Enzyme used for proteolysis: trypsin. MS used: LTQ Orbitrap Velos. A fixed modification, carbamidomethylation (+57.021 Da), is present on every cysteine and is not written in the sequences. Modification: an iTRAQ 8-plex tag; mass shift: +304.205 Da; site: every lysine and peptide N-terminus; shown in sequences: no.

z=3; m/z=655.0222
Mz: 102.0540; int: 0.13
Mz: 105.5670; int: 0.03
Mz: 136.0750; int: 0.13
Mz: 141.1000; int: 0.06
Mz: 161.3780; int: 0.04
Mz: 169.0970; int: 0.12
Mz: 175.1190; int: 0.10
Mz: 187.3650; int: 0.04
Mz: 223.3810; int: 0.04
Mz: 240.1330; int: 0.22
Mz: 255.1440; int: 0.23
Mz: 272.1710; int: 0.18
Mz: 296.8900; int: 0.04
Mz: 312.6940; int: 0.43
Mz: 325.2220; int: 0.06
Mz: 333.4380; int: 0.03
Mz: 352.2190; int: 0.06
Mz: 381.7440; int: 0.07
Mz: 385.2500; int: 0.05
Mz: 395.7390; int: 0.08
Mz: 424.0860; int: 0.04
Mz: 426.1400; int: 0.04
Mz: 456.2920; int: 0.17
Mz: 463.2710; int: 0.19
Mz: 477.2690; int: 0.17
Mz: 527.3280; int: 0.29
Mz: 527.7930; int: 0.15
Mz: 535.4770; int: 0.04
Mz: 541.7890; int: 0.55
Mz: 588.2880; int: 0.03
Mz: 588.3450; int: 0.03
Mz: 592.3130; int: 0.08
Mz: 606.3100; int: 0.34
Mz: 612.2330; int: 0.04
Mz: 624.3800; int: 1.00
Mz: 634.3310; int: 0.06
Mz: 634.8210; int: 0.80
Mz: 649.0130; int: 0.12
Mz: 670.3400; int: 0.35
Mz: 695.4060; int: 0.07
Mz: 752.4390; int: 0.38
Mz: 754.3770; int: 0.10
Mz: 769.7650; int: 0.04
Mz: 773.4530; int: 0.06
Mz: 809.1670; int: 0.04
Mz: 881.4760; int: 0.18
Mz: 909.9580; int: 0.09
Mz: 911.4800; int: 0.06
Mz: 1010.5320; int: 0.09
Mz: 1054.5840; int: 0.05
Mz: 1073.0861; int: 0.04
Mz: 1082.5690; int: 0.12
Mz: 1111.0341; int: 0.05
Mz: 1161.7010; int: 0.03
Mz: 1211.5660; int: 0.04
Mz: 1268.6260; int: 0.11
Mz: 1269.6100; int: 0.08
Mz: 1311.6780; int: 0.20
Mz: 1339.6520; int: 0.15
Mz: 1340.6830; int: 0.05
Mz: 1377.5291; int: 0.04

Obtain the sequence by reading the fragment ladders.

Neutral precursor mass: 1962.045 Da, from m/z 655.0222 at charge 3+.

y series from the C-terminal end, starting value H2O + H+ (19.018):
y1 175.1190: +156.1012 = R
y2 272.1710: +97.0520 = P
y3 385.2500: +113.0790 = L/I
y4 456.2920: +71.0420 = A
y5 527.3280: +71.0360 = A
y6 624.3800: +97.0520 = P
y7 695.4060: +71.0260 = A
y8 752.4390: +57.0330 = G
y9 881.4760: +129.0370 = E
y10 1010.5320: +129.0560 = a mass that would fit E
MH+ minus the last y ion: 952.52 = an unresolved gap

Series: b; read from: N-terminus; start: a proton (1.007):
b(n) 1082.5690: +1081.5617 = an unresolved gap
b(n) 1268.6260: +186.0570 = a gap that fits A + D, or E + G (order open)
b(n) 1339.6520: +71.0260 = A

Reading, N- to C-terminus: {952.52}{129.0560}EGAPAALPR (unresolved stretches are given as masses). I and L are not distinguished.

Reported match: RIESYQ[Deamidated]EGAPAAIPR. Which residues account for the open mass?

Gap 952.52 -> [iTRAQ8plex]-RIESY (952.528)
Gap 129.0560 -> Q[Deamidated] (129.043)
Calculated mass 1962.048 Da; observed 1962.045 Da.

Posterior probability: 0.99
Marked peaks:
ion	m/z
immonium E	102.0540
immonium Y	136.0750
int(AP-CO)	141.1000
int(AP)	169.0970
y1	175.1190
int(APA)	240.1330
y2-NH3	255.1440
y2	272.1710
y6^2+	312.6940
b3^2+	352.2190
y3	385.2500
b4^2+	395.7390
y4	456.2920
b5^2+	477.2690
y5	527.3280
b6^2+	541.7890
b7^2+	606.3100
y6	624.3800
b8^2+	634.8210
prec-H2O^3+	649.0130
b9^2+	670.3400
y7	695.4060
y8	752.4390
b11^2+	754.3770
b4-NH3	773.4530
y9	881.4760
y10	1010.5320
a6	1054.5840
b6	1082.5690
b8	1268.6260
a9	1311.6780
b9	1339.6520